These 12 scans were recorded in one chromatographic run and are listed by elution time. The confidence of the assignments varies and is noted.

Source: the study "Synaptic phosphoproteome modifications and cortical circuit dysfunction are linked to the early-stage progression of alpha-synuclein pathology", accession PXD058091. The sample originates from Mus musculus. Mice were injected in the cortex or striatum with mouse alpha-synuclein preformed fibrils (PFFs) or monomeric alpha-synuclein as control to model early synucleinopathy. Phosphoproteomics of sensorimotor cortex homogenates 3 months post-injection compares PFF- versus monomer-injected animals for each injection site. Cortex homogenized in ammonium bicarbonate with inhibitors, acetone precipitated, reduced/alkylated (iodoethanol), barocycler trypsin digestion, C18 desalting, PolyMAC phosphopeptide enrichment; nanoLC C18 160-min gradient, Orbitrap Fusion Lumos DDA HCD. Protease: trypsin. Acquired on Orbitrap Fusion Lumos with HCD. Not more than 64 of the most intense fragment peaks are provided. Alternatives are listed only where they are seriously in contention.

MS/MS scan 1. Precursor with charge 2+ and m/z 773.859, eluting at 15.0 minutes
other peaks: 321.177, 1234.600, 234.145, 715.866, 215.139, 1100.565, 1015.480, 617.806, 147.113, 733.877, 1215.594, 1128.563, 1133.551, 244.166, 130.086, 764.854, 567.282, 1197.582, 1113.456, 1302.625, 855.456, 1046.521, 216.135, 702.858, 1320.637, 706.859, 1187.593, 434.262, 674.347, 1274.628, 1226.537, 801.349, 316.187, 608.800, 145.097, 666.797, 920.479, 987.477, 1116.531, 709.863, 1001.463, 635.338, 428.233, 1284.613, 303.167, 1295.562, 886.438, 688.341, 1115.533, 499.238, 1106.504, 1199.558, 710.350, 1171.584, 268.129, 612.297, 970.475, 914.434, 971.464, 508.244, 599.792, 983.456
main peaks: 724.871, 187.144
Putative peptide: TLTS(ph)GSRESNISSK (confidence 0.50); or TLTSGS(ph)RESNISSK (confidence 0.45)
Same sequence; the site is what is uncertain.
Marked peaks, taking the likeliest candidate: 130.086 [y(1)-NH3] | 147.113 [y(1)] | 187.144 [a(2)] | 215.139 [b(2)] | 216.135 [y(2)-H2O] | 234.145 [y(2)] | 303.167 [y(3)-H2O] | 316.187 [b(3)] | 321.177 [y(3)] | 434.262 [y(4)] | 508.244 [b(10)-H3PO4^2] | 567.282 [y(11)-H3PO4^2] | 617.806 [y(12)-H3PO4^2] | 635.338 [y(6)] | 666.797 [y(12)^2] | 674.347 [y(13)-H3PO4^2] | 724.871 [prec-H3PO4^2] | 764.854 [prec-H2O^2] | 920.479 [y(8)] | 1015.480 [b(10)-H3PO4] | 1046.521 [y(10)-H2O] | 1113.456 [b(10)] | 1128.563 [b(11)-H3PO4] | 1133.551 [y(11)-H3PO4] | 1215.594 [b(12)-H3PO4] | 1226.537 [b(11)] | 1234.600 [y(12)-H3PO4] | 1295.562 [b(12)-H2O] | 1302.625 [b(13)-H3PO4]

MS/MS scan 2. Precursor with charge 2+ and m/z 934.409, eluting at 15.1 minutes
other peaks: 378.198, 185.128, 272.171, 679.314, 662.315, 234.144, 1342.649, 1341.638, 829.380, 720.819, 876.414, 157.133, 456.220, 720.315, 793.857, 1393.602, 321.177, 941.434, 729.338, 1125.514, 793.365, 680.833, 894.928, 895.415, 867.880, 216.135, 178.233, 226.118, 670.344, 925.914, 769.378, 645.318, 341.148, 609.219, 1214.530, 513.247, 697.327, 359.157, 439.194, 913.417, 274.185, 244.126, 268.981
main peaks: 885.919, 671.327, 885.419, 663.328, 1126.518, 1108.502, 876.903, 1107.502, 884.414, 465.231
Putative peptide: IAEDPSRDGPS(ph)PTSGSSK (confidence 0.95)
Formula: C72H119N22O34P
Matched intensity: 65%
Marked peaks: 157.133 [a(2)] | 185.128 [b(2)] | 216.135 [y(2)-H2O] | 234.144 [y(2)] | 321.177 [y(3)] | 378.198 [y(4)] | 456.220 [internal DPSR] | 465.231 [y(5)] | 645.318 [y(7)-H2O] | 663.328 [y(7)] | 671.327 [y(14)-H3PO4^2] | 720.315 [y(14)^2] | 720.819 [y(14)^2 M+1] | 769.378 [b(7)] | 793.365 [y(16)-H3PO4^2] | 884.414 [b(8)] | 885.419 [prec-H3PO4^2] | 885.919 [prec-H3PO4^2 M+1] | 941.434 [b(9)] | 1107.502 [b(11)-H3PO4] | 1108.502 [b(11)-H3PO4 M+1] | 1341.638 [y(14)-H3PO4] | 1342.649 [y(14)-H3PO4 M+1]

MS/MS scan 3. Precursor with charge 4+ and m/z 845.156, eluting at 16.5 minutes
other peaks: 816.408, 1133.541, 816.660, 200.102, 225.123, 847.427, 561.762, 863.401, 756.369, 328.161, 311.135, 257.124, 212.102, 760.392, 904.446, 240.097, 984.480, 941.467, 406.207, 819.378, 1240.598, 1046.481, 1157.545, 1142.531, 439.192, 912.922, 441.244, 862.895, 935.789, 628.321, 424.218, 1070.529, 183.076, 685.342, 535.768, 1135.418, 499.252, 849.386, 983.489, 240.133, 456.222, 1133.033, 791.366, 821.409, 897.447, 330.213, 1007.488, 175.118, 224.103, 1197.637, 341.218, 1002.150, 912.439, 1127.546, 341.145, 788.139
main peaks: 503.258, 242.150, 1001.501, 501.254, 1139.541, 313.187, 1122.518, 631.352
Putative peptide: IQAQQQATKPSKEVSGPNETSS(ph)PGSEKPSGSR (confidence 0.85)
Formula: C135H226N43O56P
Matched intensity: 55%
Marked peaks: 175.118 [y(1)] | 200.102 [internal QA] | 212.102 [internal PN] | 225.123 [b(2)-NH3] | 242.150 [b(2)] | 257.124 [internal QQ] | 313.187 [b(3)] | 328.161 [internal QAQ] | 341.145 [internal PNE] | 406.207 [y(4)] | 424.218 [y(8)^2] | 441.244 [b(4)] | 456.222 [internal QAQQ] | 499.252 [internal PGSEK] | 501.254 [y(10)^2] | 503.258 [y(5)] | 535.768 [y(11)-H3PO4^2] | 631.352 [y(6)] | 760.392 [y(7)] | 847.427 [y(8)] | 904.446 [y(9)] | 983.489 [y(10)-H2O] | 984.480 [y(10)-NH3] | 1001.501 [y(10)] | 1070.529 [y(11)-H3PO4] | 1157.545 [y(12)-H3PO4]

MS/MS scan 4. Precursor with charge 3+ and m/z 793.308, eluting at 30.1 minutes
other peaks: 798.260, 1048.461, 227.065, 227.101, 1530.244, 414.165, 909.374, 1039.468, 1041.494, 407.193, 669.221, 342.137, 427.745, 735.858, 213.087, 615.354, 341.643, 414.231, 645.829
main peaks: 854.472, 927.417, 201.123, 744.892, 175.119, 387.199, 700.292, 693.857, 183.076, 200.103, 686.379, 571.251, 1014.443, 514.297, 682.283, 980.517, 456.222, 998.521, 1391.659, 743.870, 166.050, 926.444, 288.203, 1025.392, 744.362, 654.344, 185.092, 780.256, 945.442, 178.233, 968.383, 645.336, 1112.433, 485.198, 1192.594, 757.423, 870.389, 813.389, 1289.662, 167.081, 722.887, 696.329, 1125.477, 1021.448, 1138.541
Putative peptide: DLKGPSS(ph)QEDESGGLEDS(ph)PDR (confidence 0.55); or DLKGPS(ph)SQEDESGGLEDS(ph)PDR (confidence 0.45)
Same sequence; the site is what is uncertain.
Marked peaks, taking the likeliest candidate: 175.119 [y(1)] | 201.123 [a(2)] | 387.199 [y(3)] | 407.193 [y(7)-H3PO4^2] | 414.231 [b(4)] | 456.222 [y(4)-H3PO4] | 571.251 [y(5)-H3PO4] | 669.221 [y(5)] | 700.292 [y(6)-H3PO4] | 780.256 [y(6)-H2O] | 798.260 [y(6)] | 813.389 [y(7)-H3PO4] | 870.389 [y(8)-H3PO4] | 927.417 [y(9)-H3PO4] | 968.383 [y(8)] | 1014.443 [y(10)-H3PO4] | 1025.392 [y(9)] | 1039.468 [b(10)-H3PO4] | 1112.433 [y(10)]

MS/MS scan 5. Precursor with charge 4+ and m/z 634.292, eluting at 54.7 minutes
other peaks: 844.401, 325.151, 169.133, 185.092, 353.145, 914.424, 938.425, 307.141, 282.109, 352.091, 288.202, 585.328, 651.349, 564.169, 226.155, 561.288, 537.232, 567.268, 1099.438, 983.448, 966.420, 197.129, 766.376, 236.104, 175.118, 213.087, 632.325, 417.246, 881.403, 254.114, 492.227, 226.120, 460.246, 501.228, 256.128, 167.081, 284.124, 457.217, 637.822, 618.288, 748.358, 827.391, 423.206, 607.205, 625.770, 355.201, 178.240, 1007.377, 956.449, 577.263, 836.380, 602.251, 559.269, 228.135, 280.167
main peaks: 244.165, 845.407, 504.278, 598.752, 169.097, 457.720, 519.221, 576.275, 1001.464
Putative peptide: DPTLC(cam)QHKPLT(ph)PQGDDFSELR (confidence 0.70); or DPT(ph)LC(cam)QHKPLTPQGDDFSELR (confidence 0.15)
Same sequence; the site is what is uncertain.
Marked peaks, taking the likeliest candidate: 175.118 [y(1)] | 185.092 [a(2)] | 213.087 [b(2)] | 288.202 [y(2)] | 417.246 [y(3)] | 504.278 [y(4)] | 651.349 [y(5)] | 748.358 [y(6)-H2O] | 766.376 [y(6)] | 881.403 [y(7)] | 938.425 [y(8)]

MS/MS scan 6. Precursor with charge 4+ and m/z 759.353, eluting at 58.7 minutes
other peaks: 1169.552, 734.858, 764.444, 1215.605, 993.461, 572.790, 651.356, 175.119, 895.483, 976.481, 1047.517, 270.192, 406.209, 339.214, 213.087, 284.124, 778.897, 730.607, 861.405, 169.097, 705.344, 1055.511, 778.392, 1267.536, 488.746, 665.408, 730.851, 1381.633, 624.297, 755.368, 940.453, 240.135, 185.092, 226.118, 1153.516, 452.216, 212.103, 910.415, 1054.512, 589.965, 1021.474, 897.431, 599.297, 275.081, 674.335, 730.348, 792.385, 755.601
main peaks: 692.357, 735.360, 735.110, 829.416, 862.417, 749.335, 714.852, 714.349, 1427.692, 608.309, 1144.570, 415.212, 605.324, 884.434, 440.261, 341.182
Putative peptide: RLS(ph)TPNLMC(cam)NPDKPDAPAFHSSTLER (confidence 0.60); or RLST(ph)PNLMC(cam)NPDKPDAPAFHSSTLER (confidence 0.40)
Same sequence; the site is what is uncertain.
Marked peaks, taking the likeliest candidate: 169.097 [internal AP] | 175.119 [y(1)] | 185.092 [internal PD-CO] | 212.103 [internal PN] | 213.087 [internal PD] | 240.135 [internal APA] | 270.192 [b(2)] | 275.081 [internal C(cam)N] | 284.124 [internal PDA] | 339.214 [b(3)-H3PO4] | 341.182 [internal PDK] | 406.209 [y(7)-H2O^2] | 415.212 [y(7)^2] | 440.261 [b(4)-H3PO4] | 452.216 [internal PDAPA] | 488.746 [y(8)^2] | 572.790 [y(10)^2] | 589.965 [y(16)^3] | 599.297 [y(11)-H2O^2] | 605.324 [y(5)] | 608.309 [y(11)^2] | 624.297 [internal PDKPDA] | 651.356 [b(6)-H3PO4] | 692.357 [y(6)] | 705.344 [y(13)-H2O^2] | 714.349 [y(13)^2] | 714.852 [y(13)^2 M+1] | 734.858 [prec-H3PO4^4] | 735.110 [prec-H3PO4^4 M+1] | 735.360 [prec-H3PO4^4 M+2] | 749.335 [b(6)] | 755.368 [b(13)-H3PO4^2] | 764.444 [b(7)-H3PO4] | 778.392 [y(14)^2] | 778.897 [y(14)^2 M+1] | 829.416 [y(7)] | 861.405 [b(15)-H3PO4^2] | 862.417 [b(7)] | 884.434 [y(16)^2] | 895.483 [b(8)-H3PO4] | 976.481 [y(8)] | 993.461 [b(8)] | 1021.474 [y(18)^2] | 1047.517 [y(9)] | 1054.512 [b(19)-H3PO4^2] | 1055.511 [b(9)-H3PO4] | 1144.570 [y(10)] | 1169.552 [b(10)-H3PO4] | 1215.605 [y(11)] | 1267.536 [b(10)] | 1381.633 [b(12)-H3PO4] | 1427.692 [y(13)]

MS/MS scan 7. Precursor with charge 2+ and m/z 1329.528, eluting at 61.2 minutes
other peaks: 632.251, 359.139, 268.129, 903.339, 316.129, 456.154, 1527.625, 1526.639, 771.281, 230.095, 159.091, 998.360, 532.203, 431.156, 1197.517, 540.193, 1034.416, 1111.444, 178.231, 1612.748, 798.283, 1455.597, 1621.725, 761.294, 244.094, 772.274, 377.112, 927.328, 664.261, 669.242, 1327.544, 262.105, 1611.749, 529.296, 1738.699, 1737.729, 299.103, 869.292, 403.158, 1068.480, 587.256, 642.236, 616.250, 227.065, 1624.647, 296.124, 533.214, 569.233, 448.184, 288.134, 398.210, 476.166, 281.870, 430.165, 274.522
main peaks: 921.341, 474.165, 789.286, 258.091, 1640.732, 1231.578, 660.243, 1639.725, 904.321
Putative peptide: IKEASPES(ph)EDEEEALPC(cam)TDWEN (confidence 0.45); or IKEAS(ph)PESEDEEEALPC(cam)TDWEN (confidence 0.45)
Same sequence; the site is what is uncertain.
Marked peaks, taking the likeliest candidate: 159.091 [immonium W] | 244.094 [y(2)-H2O] | 262.105 [y(2)] | 359.139 [internal PC(cam)T] | 377.112 [internal C(cam)TD] | 430.165 [y(3)-H2O] | 431.156 [y(3)-NH3] | 448.184 [y(3)] | 474.165 [internal PC(cam)TD] | 529.296 [b(5)] | 532.203 [internal TDWE] | 660.243 [internal PC(cam)TDW] | 664.261 [y(5)] | 789.286 [internal PC(cam)TDWE] | 903.339 [y(7)-H2O] | 904.321 [y(7)-NH3] | 921.341 [y(7)] | 1034.416 [y(8)] | 1068.480 [b(10)-H3PO4] | 1197.517 [b(11)-H3PO4] | 1455.597 [b(13)-H3PO4] | 1526.639 [b(14)-H3PO4] | 1624.647 [b(14)] | 1639.725 [b(15)-H3PO4] | 1640.732 [b(15)-H3PO4 M+1] | 1737.729 [b(15)]

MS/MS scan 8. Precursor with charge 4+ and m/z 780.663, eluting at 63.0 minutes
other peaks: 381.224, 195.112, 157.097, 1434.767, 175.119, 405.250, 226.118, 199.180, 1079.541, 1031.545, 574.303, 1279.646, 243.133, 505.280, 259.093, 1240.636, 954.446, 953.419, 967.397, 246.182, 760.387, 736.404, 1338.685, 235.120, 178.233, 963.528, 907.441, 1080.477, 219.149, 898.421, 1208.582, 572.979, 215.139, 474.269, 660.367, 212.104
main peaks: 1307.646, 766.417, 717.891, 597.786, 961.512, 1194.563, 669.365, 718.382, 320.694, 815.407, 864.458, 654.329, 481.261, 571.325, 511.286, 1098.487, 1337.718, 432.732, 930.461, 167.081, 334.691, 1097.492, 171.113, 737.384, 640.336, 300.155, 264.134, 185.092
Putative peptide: EIEVRNASLDLPYEYLRPSLVENSVTI (confidence 0.60)
Marked peaks: 215.139 [a(2)] | 243.133 [b(2)] | 669.365 [b(12)^2] | 815.407 [b(14)^2] | 961.512 [y(9)] | 1031.545 [b(17)^2] | 1240.636 [b(11)] | 1337.718 [b(12)]

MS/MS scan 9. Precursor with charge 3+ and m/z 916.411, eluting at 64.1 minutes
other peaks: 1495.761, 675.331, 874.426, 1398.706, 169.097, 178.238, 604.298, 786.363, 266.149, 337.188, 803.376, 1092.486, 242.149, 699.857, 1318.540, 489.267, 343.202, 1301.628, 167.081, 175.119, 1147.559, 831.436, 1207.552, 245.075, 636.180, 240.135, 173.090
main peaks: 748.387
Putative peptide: IQTS(ph)LTSASLGSADENSMAQADDNLK (confidence 0.20); or IQTSLTSAS(ph)LGSADENSMAQADDNLK (confidence 0.15); or IQTSLTSASLGS(ph)ADENSMAQADDNLK (confidence 0.15); or IQTSLTS(ph)ASLGSADENSMAQADDNLK (confidence 0.15)
Same sequence; the site is what is uncertain.
Marked peaks, taking the likeliest candidate: 242.149 [b(2)] | 343.202 [b(3)] | 489.267 [y(4)] | 604.298 [y(5)] | 675.331 [y(6)] | 786.363 [y(7)-NH3] | 803.376 [y(7)] | 874.426 [y(8)] | 1092.486 [y(10)] | 1318.540 [y(12)-NH3]

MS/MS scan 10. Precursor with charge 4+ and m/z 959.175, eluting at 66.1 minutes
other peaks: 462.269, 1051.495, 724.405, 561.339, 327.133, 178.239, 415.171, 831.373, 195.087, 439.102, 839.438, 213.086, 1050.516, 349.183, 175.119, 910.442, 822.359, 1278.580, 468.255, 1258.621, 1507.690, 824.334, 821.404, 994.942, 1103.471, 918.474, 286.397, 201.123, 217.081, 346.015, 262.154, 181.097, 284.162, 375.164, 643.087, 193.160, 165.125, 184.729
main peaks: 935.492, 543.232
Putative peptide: HGGYQPS(ph)DEHKTDLNPDNLQGGDDLDPNYVLSSR (confidence 0.65); or HGGYQPSDEHKT(ph)DLNPDNLQGGDDLDPNYVLSSR (confidence 0.25)
Same sequence; the site is what is uncertain.
Marked peaks, taking the likeliest candidate: 175.119 [y(1)] | 195.087 [b(2)] | 201.123 [internal LS] | 213.086 [internal PD] | 217.081 [internal TD] | 262.154 [y(2)] | 327.133 [internal NPD] | 349.183 [y(3)] | 375.164 [internal PNY] | 415.171 [b(4)] | 462.269 [y(4)] | 468.255 [y(8)^2] | 543.232 [b(5)] | 561.339 [y(5)] | 724.405 [y(6)] | 821.404 [y(7)-NH3] | 824.334 [b(8)-H3PO4] | 831.373 [b(15)-H3PO4^2] | 918.474 [y(8)-NH3] | 935.492 [y(8)] | 1050.516 [y(9)] | 1507.690 [y(14)]

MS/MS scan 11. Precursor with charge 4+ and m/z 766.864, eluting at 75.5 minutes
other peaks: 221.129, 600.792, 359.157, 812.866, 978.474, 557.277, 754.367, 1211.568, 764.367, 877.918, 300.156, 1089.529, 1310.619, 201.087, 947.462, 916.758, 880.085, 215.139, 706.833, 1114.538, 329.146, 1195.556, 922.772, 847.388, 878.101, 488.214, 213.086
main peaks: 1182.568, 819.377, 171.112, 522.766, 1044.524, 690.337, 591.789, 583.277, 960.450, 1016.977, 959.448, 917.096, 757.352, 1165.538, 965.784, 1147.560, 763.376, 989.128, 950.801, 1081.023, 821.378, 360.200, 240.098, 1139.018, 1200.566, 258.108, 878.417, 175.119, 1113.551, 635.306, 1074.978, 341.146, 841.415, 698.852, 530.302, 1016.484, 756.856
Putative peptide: VAEQTFIKDDYLETLSS(ph)PKEC(cam)GLGQR (confidence 0.98)
Formula: C129H207N34O48PS
Matched intensity: 54%
Marked peaks: 171.112 [b(2)] | 175.119 [y(1)] | 201.087 [internal AE] | 215.139 [internal TL] | 240.098 [internal EQ-H2O] | 258.108 [internal EQ] | 300.156 [b(3)] | 329.146 [internal AEQ] | 341.146 [internal EQT-H2O] | 359.157 [internal EQT] | 360.200 [y(3)] | 522.766 [y(9)^2] | 530.302 [y(5)] | 557.277 [y(10)-H3PO4^2] | 600.792 [y(11)-H3PO4^2] | 690.337 [y(6)] | 756.856 [y(13)^2] | 757.352 [y(13)^2 M+1] | 812.866 [y(14)-NH3^2] | 819.377 [y(7)] | 821.378 [y(14)^2] | 877.918 [y(15)^2] | 878.417 [y(15)^2 M+1] | 947.462 [y(8)] | 959.448 [y(16)^2] | 989.128 [y(25)^3] | 1044.524 [y(9)] | 1089.529 [y(19)-H3PO4^2] | 1113.551 [y(10)-H3PO4] | 1114.538 [b(19)-H2O^2] | 1147.560 [b(10)] | 1200.566 [y(11)-H3PO4] | 1310.619 [b(11)]

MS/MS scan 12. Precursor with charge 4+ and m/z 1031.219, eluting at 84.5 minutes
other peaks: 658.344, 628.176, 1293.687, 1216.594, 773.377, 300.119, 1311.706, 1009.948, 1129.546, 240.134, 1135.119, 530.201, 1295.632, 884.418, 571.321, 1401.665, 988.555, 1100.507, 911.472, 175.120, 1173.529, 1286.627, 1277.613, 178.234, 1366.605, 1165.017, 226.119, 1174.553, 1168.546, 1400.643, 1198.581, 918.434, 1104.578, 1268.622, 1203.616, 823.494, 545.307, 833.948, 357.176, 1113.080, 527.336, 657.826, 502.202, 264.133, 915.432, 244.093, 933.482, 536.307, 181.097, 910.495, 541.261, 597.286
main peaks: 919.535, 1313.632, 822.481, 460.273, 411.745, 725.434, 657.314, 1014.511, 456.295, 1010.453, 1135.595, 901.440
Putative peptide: (pyro)-QS(ph)PDHPTLGASVLHITENGPTEVDYSPSDIQDSSLSHK (confidence 0.90)
Formula: C173H266N47O68P
Matched intensity: 34%
Marked peaks: 300.119 [internal PSD] | 357.176 [internal DIQ] | 530.201 [b(5)-H3PO4] | 541.261 [internal PSDIQ] | 571.321 [y(5)] | 628.176 [b(5)] | 657.314 [y(12)^2] | 658.344 [y(6)] | 773.377 [y(7)] | 884.418 [y(8)-NH3] | 901.440 [y(8)] | 1014.511 [y(9)] | 1129.546 [y(10)] | 1198.581 [y(11)-H2O] | 1216.594 [y(11)] | 1268.622 [b(13)-H3PO4] | 1295.632 [y(12)-H2O] | 1313.632 [y(12)] | 1366.605 [b(13)] | 1400.643 [y(13)]